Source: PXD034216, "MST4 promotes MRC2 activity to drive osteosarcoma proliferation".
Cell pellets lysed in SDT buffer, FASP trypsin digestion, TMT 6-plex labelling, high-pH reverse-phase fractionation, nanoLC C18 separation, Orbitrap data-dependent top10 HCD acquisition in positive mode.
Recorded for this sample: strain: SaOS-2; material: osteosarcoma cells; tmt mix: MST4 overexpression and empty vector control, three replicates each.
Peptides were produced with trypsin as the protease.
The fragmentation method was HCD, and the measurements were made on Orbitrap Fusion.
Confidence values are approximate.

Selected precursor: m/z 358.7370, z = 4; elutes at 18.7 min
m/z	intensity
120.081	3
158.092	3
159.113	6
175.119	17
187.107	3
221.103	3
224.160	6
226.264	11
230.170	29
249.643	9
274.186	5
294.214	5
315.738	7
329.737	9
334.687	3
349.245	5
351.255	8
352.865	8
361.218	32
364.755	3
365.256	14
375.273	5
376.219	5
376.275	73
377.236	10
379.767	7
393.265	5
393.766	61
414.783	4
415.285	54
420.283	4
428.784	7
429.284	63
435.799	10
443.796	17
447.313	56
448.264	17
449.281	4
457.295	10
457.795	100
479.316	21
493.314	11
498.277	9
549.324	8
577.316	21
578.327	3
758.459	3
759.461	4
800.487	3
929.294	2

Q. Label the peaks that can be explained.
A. 376.28 y1 +K[TMT6plex]; 447.31 y2 +A; 224.16 y2++; 294.21 b1++ +[TMT6plex]-K[TMT6plex]; 329.74 b2++ +A; 365.26 b3++ +A; 393.77 b4++ +G; 429.28 b5++ +A; 457.80 b6++ +G; 493.31 b7++ +A; 420.28 b5-H2O++; 449.28 b6-NH3++; 230.17 cleaved tag

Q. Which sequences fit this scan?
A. [TMT6plex]-K[TMT6plex]AAGAGAAK[TMT6plex] [firm, 99%]